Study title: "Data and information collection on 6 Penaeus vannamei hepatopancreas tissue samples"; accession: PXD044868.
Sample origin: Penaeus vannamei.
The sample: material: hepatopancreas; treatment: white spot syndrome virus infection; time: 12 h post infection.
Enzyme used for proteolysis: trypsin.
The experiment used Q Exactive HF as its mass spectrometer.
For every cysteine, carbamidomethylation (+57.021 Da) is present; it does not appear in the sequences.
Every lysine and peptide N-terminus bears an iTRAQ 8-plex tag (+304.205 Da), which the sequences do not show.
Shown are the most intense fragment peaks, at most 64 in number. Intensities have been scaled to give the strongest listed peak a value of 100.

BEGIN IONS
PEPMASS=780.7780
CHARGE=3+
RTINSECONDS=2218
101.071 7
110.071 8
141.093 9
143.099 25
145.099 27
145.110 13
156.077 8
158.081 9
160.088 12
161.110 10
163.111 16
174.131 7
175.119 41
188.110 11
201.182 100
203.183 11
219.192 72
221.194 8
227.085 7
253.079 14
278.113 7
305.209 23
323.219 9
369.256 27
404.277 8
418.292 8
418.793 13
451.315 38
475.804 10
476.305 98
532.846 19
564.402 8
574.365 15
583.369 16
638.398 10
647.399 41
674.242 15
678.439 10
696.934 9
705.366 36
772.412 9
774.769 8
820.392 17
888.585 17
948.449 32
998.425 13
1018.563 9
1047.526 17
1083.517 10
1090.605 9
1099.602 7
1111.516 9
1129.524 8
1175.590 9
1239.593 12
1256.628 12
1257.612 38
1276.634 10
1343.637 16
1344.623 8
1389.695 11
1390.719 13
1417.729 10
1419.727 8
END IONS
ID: KVDLTQVQDSQAMIR
Conf.: near certain
Modified residues: only the fixed ones
Formula: C86[13C]14H174N28[15N]2O31S
Monoisotopic mass: 2339.3092 Da
Explained intensity: 39%
Backbone bonds with an ion: 10 of 14
Precursor neutral mass: 2339.312 Da
Fragment assignments: 101.071 = Imm-Q, 175.119 = y1, 305.209 = intact tag, 369.256 = b1²⁺, 418.793 = b2²⁺, 476.305 = b3²⁺, 532.846 = b4²⁺, 574.365 = b5-H2O²⁺, 583.369 = b5²⁺, 638.398 = b6-H2O²⁺, 647.399 = b6²⁺, 696.934 = b7²⁺, 705.366 = y6, 774.769 = precursor-H2O³⁺, 820.392 = y7, 948.449 = y8, 1047.526 = y9, 1276.634 = y11, 1389.695 = y12